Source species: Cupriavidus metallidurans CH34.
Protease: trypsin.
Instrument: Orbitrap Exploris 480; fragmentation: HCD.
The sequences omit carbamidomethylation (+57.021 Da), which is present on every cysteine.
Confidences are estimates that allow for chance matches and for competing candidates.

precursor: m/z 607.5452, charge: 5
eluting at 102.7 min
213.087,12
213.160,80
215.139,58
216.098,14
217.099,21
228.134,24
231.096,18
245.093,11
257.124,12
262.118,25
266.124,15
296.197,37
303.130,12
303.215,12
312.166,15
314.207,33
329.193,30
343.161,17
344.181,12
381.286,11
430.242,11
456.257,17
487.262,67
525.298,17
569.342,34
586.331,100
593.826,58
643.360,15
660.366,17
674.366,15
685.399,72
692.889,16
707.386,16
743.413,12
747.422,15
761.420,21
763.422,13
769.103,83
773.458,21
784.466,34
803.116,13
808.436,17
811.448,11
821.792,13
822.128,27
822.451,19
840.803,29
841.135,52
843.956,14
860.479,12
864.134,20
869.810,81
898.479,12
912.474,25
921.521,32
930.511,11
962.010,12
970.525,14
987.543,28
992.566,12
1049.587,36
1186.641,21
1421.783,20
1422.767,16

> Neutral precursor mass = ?
3032.690 Da, the result of (m/z minus 1.00728) times 5.

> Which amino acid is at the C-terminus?
That is arginine (R).

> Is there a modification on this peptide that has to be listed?
No, there is none to report.

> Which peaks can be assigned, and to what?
{"213.16": "b2", "215.14": "int. LT", "216.10": "int. GGT", "228.13": "int. QV", "266.12": "int. HGA", "296.20": "b3-18", "303.13": "int. SGGT", "312.17": "y3-17", "314.21": "b3", "329.19": "y3", "430.24": "y4", "487.26": "y5", "525.30": "y11^2+", "586.33": "y6", "593.83": "y12^2+", "643.36": "y13^2+", "685.40": "y7", "743.41": "y15^2+", "769.10": "y22^3+", "784.47": "y8", "821.79": "y24^3+", "822.13": "y24^3+ 13C", "840.80": "y25^3+", "841.14": "y25^3+ 13C", "869.81": "y26^3+", "921.52": "y9", "992.57": "y10", "1049.59": "y11", "1186.64": "y12", "1421.78": "b29-17^2+"}

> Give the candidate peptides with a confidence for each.
VLTLSGGTPIRPQVESLVHGAHVVVGTPGR
Confidence in the match: very high, 99%
Other possibilities: none

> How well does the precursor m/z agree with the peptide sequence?
That is an error of +0.4 ppm, since the calculated m/z is 607.5449.

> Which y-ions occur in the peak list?
y3, y4, y5, y6, y7, y8, y9, y10, y11, y12, y13, y15, y22, y24, y25 and y26.